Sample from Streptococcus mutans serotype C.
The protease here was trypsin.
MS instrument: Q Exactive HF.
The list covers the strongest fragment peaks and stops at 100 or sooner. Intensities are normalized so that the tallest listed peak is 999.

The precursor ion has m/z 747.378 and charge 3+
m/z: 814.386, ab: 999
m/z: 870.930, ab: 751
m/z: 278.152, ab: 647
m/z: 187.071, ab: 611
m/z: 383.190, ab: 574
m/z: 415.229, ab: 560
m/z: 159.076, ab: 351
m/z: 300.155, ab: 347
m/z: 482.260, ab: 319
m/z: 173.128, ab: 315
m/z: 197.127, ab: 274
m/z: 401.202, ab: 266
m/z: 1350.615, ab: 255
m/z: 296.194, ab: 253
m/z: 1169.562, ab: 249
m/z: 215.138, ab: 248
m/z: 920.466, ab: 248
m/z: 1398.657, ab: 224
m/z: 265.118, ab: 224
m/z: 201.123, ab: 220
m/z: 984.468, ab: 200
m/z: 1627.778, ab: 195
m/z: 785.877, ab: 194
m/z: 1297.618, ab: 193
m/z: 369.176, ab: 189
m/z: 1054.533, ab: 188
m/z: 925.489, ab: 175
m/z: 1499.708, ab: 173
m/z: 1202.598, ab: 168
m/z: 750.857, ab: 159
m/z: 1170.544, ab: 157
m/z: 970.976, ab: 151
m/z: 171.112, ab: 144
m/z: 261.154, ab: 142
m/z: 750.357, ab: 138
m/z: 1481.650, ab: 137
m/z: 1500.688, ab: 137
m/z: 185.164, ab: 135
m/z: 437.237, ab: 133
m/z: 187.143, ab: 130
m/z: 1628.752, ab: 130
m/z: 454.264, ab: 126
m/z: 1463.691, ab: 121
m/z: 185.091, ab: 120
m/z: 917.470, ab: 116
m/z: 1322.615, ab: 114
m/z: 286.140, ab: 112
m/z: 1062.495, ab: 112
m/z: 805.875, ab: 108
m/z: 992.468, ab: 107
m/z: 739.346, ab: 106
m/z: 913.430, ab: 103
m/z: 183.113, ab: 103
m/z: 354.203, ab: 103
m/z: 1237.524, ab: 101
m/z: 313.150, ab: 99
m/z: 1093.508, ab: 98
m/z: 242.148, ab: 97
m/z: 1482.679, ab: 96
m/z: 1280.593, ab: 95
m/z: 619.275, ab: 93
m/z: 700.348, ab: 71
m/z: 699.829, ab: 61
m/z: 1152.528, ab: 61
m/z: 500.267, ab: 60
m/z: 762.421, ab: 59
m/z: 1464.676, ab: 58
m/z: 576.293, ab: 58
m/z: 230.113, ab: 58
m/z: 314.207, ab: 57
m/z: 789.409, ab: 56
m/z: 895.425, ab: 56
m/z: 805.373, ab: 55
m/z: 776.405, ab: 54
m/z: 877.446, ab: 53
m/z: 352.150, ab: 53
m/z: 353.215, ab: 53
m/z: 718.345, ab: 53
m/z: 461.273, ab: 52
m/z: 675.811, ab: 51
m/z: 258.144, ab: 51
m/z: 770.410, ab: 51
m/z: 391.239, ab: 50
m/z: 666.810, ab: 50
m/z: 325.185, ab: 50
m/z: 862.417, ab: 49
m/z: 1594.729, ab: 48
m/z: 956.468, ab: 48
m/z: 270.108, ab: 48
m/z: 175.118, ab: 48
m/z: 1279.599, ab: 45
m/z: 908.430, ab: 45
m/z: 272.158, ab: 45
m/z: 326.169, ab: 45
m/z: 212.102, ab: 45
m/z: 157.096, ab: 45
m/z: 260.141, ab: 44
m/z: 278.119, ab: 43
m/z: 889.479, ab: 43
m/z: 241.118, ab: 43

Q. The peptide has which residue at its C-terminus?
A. Lysine, i.e. K.

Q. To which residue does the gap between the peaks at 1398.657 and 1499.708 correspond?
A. The spacing of 101.051 matches threonine (T), whose residue mass is 101.048.

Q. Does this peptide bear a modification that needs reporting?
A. No, none to report.

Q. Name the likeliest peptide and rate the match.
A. GELTVIGATTQDEYRNTIMK 0.99

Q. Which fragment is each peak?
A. 159.076 a2; 171.112 int IG; 173.128 int TV-CO; 183.113 int TV-H2O; 187.071 b2; 187.143 int LT-CO; 197.127 int LT-H2O; 201.123 int TV; 212.102 int TQ-H2O; 215.138 int LT; 230.113 int TQ; 242.148 int IGA; 260.141 y2-H2O; 272.158 a3; 278.152 y2; 296.194 int LTV-H2O; 300.155 b3; 314.207 int LTV; 383.190 b4-H2O; 391.239 y3; 401.202 b4; 482.260 b5-H2O; 500.267 b5; 699.829 y11++; 750.357 y12++; 750.857 y12++ 13C; 762.421 y6; 785.877 y13++; 805.373 y14-H2O++; 805.875 y14-NH3++; 814.386 y14++; 862.417 y15-NH3++; 870.930 y15++; 920.466 y16++; 925.489 y7; 970.976 y17++; 1054.533 y8; 1152.528 y9-NH3; 1169.562 y9; 1279.599 y10-H2O; 1280.593 y10-NH3; 1297.618 y10; 1398.657 y11; 1482.679 y12-NH3; 1499.708 y12; 1627.778 y14

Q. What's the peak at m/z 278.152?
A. The peak at m/z 278.152 is y2: the last 2 residues (MK), charge 1+.

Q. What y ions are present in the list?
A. y2, y3, y6, y7, y8, y9, y10, y11, y12, y13, y14, y15, y16 and y17.

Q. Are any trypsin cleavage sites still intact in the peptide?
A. The sequence shows 1: after R15.